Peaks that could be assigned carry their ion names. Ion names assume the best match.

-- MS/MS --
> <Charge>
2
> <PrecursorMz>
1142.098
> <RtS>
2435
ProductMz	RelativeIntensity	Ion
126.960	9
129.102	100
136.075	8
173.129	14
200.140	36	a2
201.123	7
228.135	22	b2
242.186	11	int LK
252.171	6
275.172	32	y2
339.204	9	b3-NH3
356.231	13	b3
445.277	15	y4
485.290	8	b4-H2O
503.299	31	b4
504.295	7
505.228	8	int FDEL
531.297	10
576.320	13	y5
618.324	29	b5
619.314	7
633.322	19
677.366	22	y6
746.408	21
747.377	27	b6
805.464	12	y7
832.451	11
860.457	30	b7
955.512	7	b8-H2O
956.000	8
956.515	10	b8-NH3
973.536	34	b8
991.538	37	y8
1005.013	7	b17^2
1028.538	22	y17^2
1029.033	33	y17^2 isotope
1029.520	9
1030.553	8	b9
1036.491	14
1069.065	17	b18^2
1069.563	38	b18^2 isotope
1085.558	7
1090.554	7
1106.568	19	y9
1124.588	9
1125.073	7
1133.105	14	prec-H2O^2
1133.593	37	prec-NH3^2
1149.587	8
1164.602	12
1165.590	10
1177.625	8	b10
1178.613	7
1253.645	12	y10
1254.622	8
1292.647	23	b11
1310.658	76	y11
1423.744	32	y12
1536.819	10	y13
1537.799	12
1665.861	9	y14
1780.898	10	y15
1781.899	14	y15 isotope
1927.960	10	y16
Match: NLKFDELIGFDWKTMGLKQ (very high, 99%)
Elemental formula: C106H163N25O29S | Monoisotopic mass: 2282.1769 Da | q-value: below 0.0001 | From protein: H(2)/formate:CoB-CoM heterodisulfide,ferredoxin reductase subunit C2 (hdrC2, Q6LYD7) | Location: 166-184 | Species: Methanococcus maripaludis | Precursor neutral mass: 2282.181 Da | Order taken from the database: N1-L2, G16-L17

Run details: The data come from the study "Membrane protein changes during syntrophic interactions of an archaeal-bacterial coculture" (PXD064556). The study covers Nitratidesulfovibrio vulgaris str. Hildenborough and Methanococcus maripaludis S2. Experimental condition: treatment: monoculture; material: whole cells; medium: CCMA medium, anaerobic, 37 °C; time: stationary phase. The peptides result from digestion with trypsin. Mass spectrometer: Orbitrap Exploris 480. Fragmentation method: HCD.